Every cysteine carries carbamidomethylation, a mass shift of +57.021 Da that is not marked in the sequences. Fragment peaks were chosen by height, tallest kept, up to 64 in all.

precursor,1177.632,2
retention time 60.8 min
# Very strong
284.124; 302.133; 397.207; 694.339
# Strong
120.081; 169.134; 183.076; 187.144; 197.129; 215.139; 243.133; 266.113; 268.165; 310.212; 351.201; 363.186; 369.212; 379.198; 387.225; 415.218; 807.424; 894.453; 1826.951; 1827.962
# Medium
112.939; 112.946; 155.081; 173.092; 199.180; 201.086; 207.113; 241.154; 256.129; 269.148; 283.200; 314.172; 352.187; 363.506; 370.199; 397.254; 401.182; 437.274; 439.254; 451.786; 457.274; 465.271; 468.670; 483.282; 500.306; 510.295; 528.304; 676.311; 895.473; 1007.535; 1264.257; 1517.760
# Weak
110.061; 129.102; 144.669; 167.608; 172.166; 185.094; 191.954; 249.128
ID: EATLIPVLSFEFLSLPSFSEK (confidence 0.99)
Bond coverage: 10 of 20; Protein: Uroporphyrinogen-III synthase (Mgu, P10746); Species: Homo sapiens; Observed mass: 2353.249 Da; Order not fixed by the main ion series: E1-A2, P6-L8, S9-F12, P16-F18, S19-K21
Ions assigned: 120.081 is immonium F | 129.102 is y1-H2O | 169.134 is int(PV-CO) | 173.092 is a2 | 183.076 is b2-H2O | 187.144 is int(TL-CO) | 197.129 is int(PV) | 201.086 is b2 | 215.139 is int(TL) | 284.124 is b3-H2O | 302.133 is b3 | 310.212 is int(IPV) | 363.186 is y3 | 387.225 is a4 | 397.207 is b4-H2O | 415.218 is b4 | 500.306 is a5 | 510.295 is b5-H2O | 528.304 is b5 | 694.339 is y6 | 807.424 is y7 | 894.453 is y8 | 1007.535 is y9 | 1517.760 is y13 | 1826.951 is y16 | 1827.962 is y16 isotope

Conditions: The biological material was derived from Homo sapiens. Fragmentation technique: HCD.